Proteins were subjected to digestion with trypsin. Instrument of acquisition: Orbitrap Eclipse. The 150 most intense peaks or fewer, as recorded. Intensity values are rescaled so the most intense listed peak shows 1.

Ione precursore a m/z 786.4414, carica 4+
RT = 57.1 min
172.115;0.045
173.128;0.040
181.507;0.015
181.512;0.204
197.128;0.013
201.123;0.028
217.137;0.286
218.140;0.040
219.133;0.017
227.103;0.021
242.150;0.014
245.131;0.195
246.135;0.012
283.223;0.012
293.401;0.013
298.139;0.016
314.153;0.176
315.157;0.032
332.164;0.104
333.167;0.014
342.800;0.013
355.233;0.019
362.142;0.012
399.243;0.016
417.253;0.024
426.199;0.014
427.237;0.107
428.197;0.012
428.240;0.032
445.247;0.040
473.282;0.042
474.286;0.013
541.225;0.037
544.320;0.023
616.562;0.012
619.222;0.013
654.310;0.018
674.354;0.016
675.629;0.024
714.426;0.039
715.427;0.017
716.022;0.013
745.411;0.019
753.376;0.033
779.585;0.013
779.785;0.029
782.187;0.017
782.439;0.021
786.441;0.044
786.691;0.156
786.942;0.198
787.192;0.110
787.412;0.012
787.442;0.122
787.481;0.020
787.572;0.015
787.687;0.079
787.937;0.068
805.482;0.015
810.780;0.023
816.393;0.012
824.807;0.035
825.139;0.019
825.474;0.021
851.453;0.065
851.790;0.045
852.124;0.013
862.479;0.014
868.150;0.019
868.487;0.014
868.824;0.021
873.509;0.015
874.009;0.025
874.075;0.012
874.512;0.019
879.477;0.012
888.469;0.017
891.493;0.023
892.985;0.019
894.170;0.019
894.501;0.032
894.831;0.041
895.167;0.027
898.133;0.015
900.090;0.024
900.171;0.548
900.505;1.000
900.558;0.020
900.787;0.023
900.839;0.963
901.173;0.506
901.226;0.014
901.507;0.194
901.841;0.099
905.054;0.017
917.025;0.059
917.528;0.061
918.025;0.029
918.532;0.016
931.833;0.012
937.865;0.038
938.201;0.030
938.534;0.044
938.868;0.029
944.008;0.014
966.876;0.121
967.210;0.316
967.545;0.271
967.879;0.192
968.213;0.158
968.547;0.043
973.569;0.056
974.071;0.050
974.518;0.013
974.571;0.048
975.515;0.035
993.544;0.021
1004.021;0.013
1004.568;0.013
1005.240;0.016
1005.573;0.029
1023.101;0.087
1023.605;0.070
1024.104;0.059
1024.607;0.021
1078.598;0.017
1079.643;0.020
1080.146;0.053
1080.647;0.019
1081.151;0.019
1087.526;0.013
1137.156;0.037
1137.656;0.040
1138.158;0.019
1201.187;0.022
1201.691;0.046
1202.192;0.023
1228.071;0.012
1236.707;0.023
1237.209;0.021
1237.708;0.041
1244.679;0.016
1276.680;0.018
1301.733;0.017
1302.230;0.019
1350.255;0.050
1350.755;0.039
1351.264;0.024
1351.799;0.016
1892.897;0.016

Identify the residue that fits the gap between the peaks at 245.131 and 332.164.
The gap equals 87.033 and corresponds to serine (S), which has a residue mass of 87.032.

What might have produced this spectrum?
MISIPEAQDIVLSHTRPLGAVTVGLAGALGR (almost certain)

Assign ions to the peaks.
{"473.28": "y5", "544.32": "y6", "714.43": "y8", "1351.80": "y15", "873.51": "y18++", "917.03": "y19++", "973.57": "y20++", "1023.10": "y21++", "1079.64": "y22++", "1137.16": "y23++", "1201.19": "y24++", "1236.71": "y25++", "824.81": "y25+++", "900.17": "y27+++", "937.87": "y28+++", "966.88": "y29+++", "1004.57": "y30+++", "245.13": "b2", "332.16": "b3", "445.25": "b4", "314.15": "b3-H2O", "427.24": "b4-H2O", "217.14": "a2", "417.25": "a4", "782.19": "p-NH3++++", "786.44": "p++++", "173.13": "internal IS-CO", "201.12": "internal IS", "227.10": "internal PE", "242.15": "internal LGA", "298.14": "internal PEA", "426.20": "internal PEAQ", "541.23": "internal PEAQD", "654.31": "internal PEAQDI", "218.14": "a2 isotope", "246.14": "b2 isotope", "315.16": "b3-H2O isotope", "333.17": "b3 isotope", "428.24": "b4-H2O isotope", "474.29": "y5 isotope", "715.43": "y8 isotope", "782.44": "p-NH3++++ isotope", "786.69": "p++++ isotope", "786.94": "p++++ 2nd isotope", "787.19": "p++++ 3rd isotope", "825.14": "y25+++ isotope", "825.47": "y25+++ 2nd isotope", "874.01": "y18++ isotope", "874.51": "y18++ 2nd isotope", "900.51": "y27+++ isotope", "900.84": "y27+++ 2nd isotope", "901.17": "y27+++ 3rd isotope", "917.53": "y19++ isotope", "918.03": "y19++ 2nd isotope", "918.53": "y19++ 3rd isotope", "938.20": "y28+++ isotope", "938.53": "y28+++ 2nd isotope", "938.87": "y28+++ 3rd isotope", "967.21": "y29+++ isotope", "967.55": "y29+++ 2nd isotope", "967.88": "y29+++ 3rd isotope", "974.07": "y20++ isotope", "974.57": "y20++ 2nd isotope", "1023.61": "y21++ isotope", "1024.10": "y21++ 2nd isotope", "1024.61": "y21++ 3rd isotope", "1137.66": "y23++ isotope", "1138.16": "y23++ 2nd isotope", "1201.69": "y24++ isotope", "1202.19": "y24++ 2nd isotope", "1237.21": "y25++ isotope", "1237.71": "y25++ 2nd isotope"}